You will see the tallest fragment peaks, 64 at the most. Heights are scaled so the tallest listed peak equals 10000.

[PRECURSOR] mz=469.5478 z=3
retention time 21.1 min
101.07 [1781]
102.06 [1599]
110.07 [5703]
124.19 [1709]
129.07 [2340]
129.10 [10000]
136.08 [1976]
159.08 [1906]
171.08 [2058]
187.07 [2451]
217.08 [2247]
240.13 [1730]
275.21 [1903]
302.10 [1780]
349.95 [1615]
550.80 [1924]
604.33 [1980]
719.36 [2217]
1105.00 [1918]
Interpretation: TDGDGEIDEAEKK 90%
Formula: C56H91N15O27; Precursor mass error: +0.5 ppm; Share of listed intensity explained: 41%; Protein match: Zinc transporter (PANT1444_LOCUS8299, A0A7S0HIH8); Position in protein: 219-231; Organism: Phaeocystis antarctica; Observed mass: 1405.622 Da; Residues whose order the peaks leave open: T1-D2, G3-I7, E9-E11
Fragment matches: imm E (102.06), y1-H2O (129.10), b2 (217.08), y2 (275.21), y5 (604.33), y6 (719.36)

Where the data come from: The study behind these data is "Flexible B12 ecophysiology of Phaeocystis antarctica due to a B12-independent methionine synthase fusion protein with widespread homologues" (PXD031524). The sample under study is from Phaeocystis antarctica. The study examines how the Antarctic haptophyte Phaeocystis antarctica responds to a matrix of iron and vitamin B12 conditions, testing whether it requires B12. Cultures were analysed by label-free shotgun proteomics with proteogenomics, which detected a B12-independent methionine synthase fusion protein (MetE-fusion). Digestion of the proteins employed trypsin. Acquisition instrument: Q Exactive.